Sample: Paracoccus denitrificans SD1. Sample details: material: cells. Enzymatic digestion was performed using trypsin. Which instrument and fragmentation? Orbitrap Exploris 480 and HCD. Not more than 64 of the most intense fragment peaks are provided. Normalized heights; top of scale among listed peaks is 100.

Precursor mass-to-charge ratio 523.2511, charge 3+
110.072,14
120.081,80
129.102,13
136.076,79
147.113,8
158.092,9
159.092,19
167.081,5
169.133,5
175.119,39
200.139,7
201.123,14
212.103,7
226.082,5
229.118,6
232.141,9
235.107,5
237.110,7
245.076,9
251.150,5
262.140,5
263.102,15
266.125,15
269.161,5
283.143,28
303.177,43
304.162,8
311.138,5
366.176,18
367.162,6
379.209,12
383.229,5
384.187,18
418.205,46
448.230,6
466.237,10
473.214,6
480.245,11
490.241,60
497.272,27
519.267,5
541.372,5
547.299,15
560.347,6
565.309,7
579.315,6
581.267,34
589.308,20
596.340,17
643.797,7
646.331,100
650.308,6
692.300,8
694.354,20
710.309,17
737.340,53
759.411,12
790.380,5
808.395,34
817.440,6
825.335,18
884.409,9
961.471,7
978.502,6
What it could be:
- NPTAIVFDEYDAGR 99%
Mods: none; Calculated mass: 1566.7314 Da; Precursor error: +0.0 ppm; Bond coverage: 11 of 13; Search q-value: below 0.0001; Protein: Cobaltochelatase subunit CobS (Pden_2189, A1B437); Residues: 130-143; Protein's organism: Paracoccus denitrificans
Peak assignments:
175.12: y1
232.14: y2
303.18: y3
418.21: y4
581.27: y5
710.31: y6
825.34: y7
212.10: b2
384.19: b4
497.27: b5
596.34: b6
158.09: y1-NH3
692.30: y6-H2O
366.18: b4-H2O
367.16: b4-NH3
480.25: b5-NH3
579.32: b6-NH3
235.11: int FD-CO
245.08: int DE
263.10: int FD
383.23: int PTAI
120.08: imm F
136.08: imm Y
Probable co-eluting peptide: AGHLSVENLGVWER [z=3] - b3 266.13, y2 304.16, b4 379.21, b5 466.24, y3 490.24, b6 565.31, y4 589.31, y5 646.33, b7 694.35, y6 759.41, b8 808.40, b10 978.50